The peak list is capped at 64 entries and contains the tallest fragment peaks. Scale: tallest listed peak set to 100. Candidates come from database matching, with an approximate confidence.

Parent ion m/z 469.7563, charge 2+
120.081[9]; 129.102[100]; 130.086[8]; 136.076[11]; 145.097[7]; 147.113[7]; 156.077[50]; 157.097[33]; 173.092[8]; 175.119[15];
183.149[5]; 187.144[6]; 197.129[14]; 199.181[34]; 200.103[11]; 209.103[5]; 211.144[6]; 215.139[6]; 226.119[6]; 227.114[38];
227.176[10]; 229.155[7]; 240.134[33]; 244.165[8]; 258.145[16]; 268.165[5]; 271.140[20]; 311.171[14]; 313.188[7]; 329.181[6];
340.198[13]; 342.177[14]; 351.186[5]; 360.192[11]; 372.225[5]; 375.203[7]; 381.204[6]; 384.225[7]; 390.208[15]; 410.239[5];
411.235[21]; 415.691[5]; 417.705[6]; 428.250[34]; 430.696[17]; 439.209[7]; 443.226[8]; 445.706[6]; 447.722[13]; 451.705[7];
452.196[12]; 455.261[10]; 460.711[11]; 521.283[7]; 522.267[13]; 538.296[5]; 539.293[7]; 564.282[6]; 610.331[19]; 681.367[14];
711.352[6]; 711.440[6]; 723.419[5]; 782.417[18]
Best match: (carb)-ITAAQALAH (99%)
Formula: C40H67N13O13 | Calculated monoisotopic mass: 937.4981 Da | Mass error: -0.1 ppm | Protein: Mitogen-activated protein kinase 14 (MAPK14, Q16539) | Organism: Homo sapiens | Neutral mass: 937.498 Da | Stretches of unproven order: none
Annotation:
ion	m/z
a1	129.102
internal-TA-CO	145.097
y1	156.077
b1	157.097
internal-TA	173.092
internal-AQ	200.103
y2-H2O	209.103
y2	227.114
b2-H2O	240.134
b2	258.145
internal-AAQ	271.140
b3-H2O	311.171
internal-QAL	313.188
b3	329.181
y3	340.198
internal-AAQA	342.177
internal-AQAL	384.225
y4	411.235
y5-NH3	522.267
y5	539.293
y6	610.331
y7	681.367
y8	782.417

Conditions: The sample analysed here came from Homo sapiens. The sample: clinical group: histologically normal; time: adult; material: monocytes; extract: basic reversed-phase peptide fractionation; method: basic reversed-phase fractionation, LTQ Orbitrap Elite; fraction: 06. The fragmentation method was HCD.